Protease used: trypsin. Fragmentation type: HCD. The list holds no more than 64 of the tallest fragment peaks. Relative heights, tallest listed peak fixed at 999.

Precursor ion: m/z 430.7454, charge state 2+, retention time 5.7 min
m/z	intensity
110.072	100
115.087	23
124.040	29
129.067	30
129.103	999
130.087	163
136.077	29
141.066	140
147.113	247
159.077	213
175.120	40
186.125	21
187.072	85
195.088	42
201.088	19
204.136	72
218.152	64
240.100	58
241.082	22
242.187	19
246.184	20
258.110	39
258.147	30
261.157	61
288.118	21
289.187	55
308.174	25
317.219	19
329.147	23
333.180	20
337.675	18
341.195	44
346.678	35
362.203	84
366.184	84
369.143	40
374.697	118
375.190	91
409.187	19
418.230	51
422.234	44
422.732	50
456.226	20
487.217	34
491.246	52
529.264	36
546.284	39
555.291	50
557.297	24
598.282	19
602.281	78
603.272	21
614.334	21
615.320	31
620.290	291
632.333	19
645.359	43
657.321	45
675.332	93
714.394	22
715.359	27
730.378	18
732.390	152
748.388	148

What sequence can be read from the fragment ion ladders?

In neutral form, the 2+ precursor at m/z 430.7454 has a mass of 859.476 Da.

y fragments, read from the C-terminus, starting with one water and one proton (19.018):
y1 147.113: +128.095 = K
y2 246.184: +99.071 = V
y3 317.219: +71.035 = A
y? 645.359: +328.140 = an unassigned stretch
y? 732.390: +87.031 = S
The last y ion falls 128.09 short of MH+, which corresponds to K

Result: KS(328.140 Da)AVK, incomplete where a mass is shown.

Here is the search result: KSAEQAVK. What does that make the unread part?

- AEQ: calculated 328.138, observed 328.140
Peptide mass: 859.476 Da (calculated).

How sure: high
Ion assignments: 129.103: y1-H2O; 147.113: y1; 130.087: y1-NH3; 732.390: y7; 422.234: parent-NH3(2+); 645.359: y6; 615.320: b6; 715.359: y7-NH3; 557.297: y5-NH3; 246.184: y2; 598.282: b6-NH3; 317.219: y3